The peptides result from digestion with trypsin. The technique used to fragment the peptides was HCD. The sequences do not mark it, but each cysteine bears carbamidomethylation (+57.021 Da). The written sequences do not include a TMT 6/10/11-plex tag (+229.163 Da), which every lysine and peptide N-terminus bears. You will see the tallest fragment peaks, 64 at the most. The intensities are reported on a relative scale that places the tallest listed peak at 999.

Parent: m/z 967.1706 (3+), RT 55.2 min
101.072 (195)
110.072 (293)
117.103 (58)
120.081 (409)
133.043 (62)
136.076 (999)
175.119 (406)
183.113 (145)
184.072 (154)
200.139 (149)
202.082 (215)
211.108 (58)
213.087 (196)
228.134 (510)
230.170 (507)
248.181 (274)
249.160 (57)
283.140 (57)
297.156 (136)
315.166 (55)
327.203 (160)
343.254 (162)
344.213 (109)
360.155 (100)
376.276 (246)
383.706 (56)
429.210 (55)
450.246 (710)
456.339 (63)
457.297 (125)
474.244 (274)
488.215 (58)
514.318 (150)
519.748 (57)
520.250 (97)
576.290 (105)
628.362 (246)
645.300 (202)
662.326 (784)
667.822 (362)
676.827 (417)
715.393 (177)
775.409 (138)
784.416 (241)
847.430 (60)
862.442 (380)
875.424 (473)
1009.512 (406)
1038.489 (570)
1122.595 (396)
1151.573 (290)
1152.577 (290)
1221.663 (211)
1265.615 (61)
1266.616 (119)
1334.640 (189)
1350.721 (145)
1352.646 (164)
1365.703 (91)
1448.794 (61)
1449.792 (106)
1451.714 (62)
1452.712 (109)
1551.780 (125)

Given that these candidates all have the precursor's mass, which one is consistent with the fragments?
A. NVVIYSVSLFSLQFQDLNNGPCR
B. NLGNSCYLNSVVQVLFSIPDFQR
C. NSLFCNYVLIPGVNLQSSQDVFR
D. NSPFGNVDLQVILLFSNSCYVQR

B = NLGNSCYLNSVVQVLFSIPDFQR. b and y ion matches: 2 for A, 21 for B, 2 for C and 2 for D.

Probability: 99%
Peak identities:
- y1, 175.119
- y3, 450.246
- y4^2+, 283.140
- y5, 662.326
- y6, 775.409
- y7, 862.442
- y8, 1009.512
- y9, 1122.595
- y10, 1221.663
- y12, 1448.794
- b1, 344.213
- b2, 457.297
- b3, 514.318
- b4, 628.362
- b5, 715.393
- b6, 875.424
- b7, 1038.489
- b8, 1151.573
- b9, 1265.615
- b10, 1352.646
- b11, 1451.714
- y5-NH3, 645.300
- b10-H2O, 1334.640
- a6, 847.430
- internal NS-H2O, 184.072
- internal LN-CO, 200.139
- internal NS, 202.082
- internal PD, 213.087
- internal LN, 228.134
- internal LNS-H2O, 297.156
- internal LNS, 315.166
- internal VVQ, 327.203
- internal PDF, 360.155
- internal PDFQ, 488.215
- Q immonium, 101.072
- F immonium, 120.081
- C(cam) immonium, 133.043
- Y immonium, 136.076
- cleaved tag, 230.170
- b8 M+1, 1152.577
- y12 M+1, 1449.792
- b11 M+1, 1452.712